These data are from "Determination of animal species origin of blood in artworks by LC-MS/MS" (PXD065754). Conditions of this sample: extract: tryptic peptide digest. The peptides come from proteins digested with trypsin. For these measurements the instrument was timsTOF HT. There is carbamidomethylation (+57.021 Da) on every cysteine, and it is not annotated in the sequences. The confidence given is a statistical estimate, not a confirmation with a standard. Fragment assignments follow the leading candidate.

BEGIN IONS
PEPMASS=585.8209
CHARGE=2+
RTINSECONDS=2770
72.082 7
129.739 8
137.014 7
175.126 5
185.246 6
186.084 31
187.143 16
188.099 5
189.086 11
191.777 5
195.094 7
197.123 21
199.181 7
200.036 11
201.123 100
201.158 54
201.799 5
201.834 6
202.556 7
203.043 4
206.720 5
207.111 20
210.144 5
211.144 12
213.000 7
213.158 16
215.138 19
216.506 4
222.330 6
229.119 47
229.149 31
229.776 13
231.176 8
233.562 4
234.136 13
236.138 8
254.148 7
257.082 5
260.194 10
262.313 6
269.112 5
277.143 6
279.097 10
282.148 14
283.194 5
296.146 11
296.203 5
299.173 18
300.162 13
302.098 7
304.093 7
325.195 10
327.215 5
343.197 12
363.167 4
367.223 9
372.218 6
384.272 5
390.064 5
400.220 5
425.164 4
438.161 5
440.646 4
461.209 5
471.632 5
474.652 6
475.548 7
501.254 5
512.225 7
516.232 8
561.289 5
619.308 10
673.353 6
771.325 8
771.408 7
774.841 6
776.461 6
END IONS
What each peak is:
mz,ion
260.194,y2 +LK
561.289,y5 +ADD
186.084,b2 +GQ
299.173,b3 +L
400.220,b4 +T
282.148,b3-NH3
Putative peptide: GQLTPLADDLK
ID confidence: strong
Mods: none | Elemental formula: C51H87N13O18 | Calculated mass: 1169.6292 Da | Precursor error: -1.7 ppm | Explained intensity: 10% | Backbone bonds with an ion: 5 of 10 | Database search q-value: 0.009 | Organism: Anser cygnoides | Measured neutral mass: 1169.627 Da